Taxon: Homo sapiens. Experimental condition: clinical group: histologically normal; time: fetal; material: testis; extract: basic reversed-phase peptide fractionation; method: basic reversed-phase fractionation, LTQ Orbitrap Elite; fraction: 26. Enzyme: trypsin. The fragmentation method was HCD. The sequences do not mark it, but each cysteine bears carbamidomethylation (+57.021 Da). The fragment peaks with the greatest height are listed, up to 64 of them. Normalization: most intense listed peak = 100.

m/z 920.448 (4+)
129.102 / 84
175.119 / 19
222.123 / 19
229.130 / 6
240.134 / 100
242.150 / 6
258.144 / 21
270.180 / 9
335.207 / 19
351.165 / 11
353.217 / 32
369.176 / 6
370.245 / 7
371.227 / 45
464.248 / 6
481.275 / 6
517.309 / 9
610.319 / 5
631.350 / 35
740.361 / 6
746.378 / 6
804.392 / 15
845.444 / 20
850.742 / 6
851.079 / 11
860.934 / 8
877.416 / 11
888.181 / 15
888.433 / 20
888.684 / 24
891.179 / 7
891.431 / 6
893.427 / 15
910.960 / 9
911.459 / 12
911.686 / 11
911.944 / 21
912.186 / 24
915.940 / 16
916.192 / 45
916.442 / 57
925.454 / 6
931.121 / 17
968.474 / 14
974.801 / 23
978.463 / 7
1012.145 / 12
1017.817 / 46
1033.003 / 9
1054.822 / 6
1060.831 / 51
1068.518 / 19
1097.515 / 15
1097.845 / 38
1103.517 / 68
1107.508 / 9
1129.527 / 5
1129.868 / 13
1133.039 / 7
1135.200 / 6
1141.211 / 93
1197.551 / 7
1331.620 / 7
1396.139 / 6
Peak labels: 175.12 [y1 +R] | 517.31 [y5] | 631.35 [y6 +N] | 746.38 [y7 +D] | 845.44 [y8 +V] | 740.36 [y13(2+)] | 804.39 [y14(2+) +Q] | 860.93 [y15(2+) +L] | 911.46 [y16(2+) +T] | 968.47 [y17(2+) +N] | 1033.00 [y18(2+) +E] | 1068.52 [y19(2+) +A] | 1133.04 [y20(2+) +E] | 1197.55 [y21(2+) +E] | 850.74 [y22(3+) +R] | 893.43 [y23(3+) +Q] | 931.12 [y24(3+) +L] | 974.80 [y25(3+) +M] | 1017.82 [y26(3+) +E] | 1060.83 [y27(3+) +E] | 1103.52 [y28(3+) +Q] | 1141.21 [y29(3+) +L] | 888.18 [y30(4+) +K] | 258.14 [b2 +EK] | 371.23 [b3 +L] | 978.46 [b24(3+)] | 1054.82 [b26(3+) +DN] | 1107.51 [b28(3+) +AS] | 229.13 [y2-17] | 240.13 [b2-18] | 353.22 [b3-18] | 481.28 [b4-18] | 610.32 [b5-18] | 915.94 [precursor-18(4+)] | 916.19 [precursor-17(4+)] | 242.15 [int LQ] | 370.25 [int KLQ] | 851.08 [y22(3+)+i] | 888.43 [y30(4+)+i] | 888.68 [y30(4+)+2i] | 916.44 [precursor-17(4+)+i]
Candidate: EKLQEEMLQREEAENTLQSFRQ[Deamidated]DVDNASLAR
Certainty: 90%
Other candidates: EKLQEEMLQREEAENTLQ[Deamidated]SFRQDVDNASLAR, 5%
Modifications: deamidation on Q22 | Monoisotopic mass: 3677.7591 Da | Protein match: Vimentin (VIM, P08670) | Position in protein: 187-217 | Species: Homo sapiens | Precursor neutral mass: 3677.763 Da | Order not shown by the fragments: S19-D23, A27-S28, L29-A30